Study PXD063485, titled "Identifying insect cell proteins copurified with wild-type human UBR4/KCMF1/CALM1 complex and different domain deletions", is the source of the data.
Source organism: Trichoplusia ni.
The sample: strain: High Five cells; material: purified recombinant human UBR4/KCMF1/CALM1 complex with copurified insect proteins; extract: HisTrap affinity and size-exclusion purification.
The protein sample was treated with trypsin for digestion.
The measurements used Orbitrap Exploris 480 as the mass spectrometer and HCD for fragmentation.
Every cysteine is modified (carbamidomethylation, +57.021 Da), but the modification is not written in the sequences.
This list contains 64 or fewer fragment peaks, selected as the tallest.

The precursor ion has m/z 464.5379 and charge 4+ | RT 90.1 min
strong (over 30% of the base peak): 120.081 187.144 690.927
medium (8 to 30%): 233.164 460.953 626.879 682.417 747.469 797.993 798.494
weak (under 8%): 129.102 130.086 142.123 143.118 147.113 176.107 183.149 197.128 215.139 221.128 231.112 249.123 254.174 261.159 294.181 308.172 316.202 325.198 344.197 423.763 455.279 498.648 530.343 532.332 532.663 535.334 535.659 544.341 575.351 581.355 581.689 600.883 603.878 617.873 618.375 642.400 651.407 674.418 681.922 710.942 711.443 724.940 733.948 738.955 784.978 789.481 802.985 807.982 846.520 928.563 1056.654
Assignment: LFTLPARPIPSRVLFK [0.99]
PTMs: none | Precursor error: -1.0 ppm | Intensity explained: 85% | Backbone bonds with an ion: 10 of 15 | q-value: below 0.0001 | Protein match: Double-strand-break repair protein rad21 homolog isoform X1 (LOC113505782, A0A7E5WU87) | Protein positions: 451-466 | Protein's organism: Trichoplusia ni | Observed mass: 1854.122 Da
Interpreted peaks: 147.113 -> y(1), 294.181 -> y(2), 846.520 -> y(7), 423.763 -> y(7)^2+, 1056.654 -> y(9), 642.400 -> y(11)^2+, 690.927 -> y(12)^2+, 460.953 -> y(12)^3+, 747.469 -> y(13)^2+, 498.648 -> y(13)^3+, 797.993 -> y(14)^2+, 532.332 -> y(14)^3+, 581.355 -> y(15)^3+, 261.159 -> b(2), 724.940 -> b(13)^2+, 129.102 -> y(1)-H2O, 130.086 -> y(1)-NH3, 681.922 -> y(12)-H2O^2+, 682.417 -> y(12)-NH3^2+, 738.955 -> y(13)-NH3^2+, 789.481 -> y(14)-NH3^2+, 344.197 -> b(3)-H2O, 233.164 -> a(2), 187.144 -> TL-CO internal, 197.128 -> TL-H2O internal, 215.139 -> TL internal, 221.128 -> FT-CO internal, 231.112 -> FT-H2O internal, 249.123 -> FT internal, 325.198 -> PAR internal, 535.334 -> PARPI internal, 120.081 -> F immonium, 532.663 -> y(14)^3+ isotope, 581.689 -> y(15)^3+ isotope, 798.494 -> y(14)^2+ isotope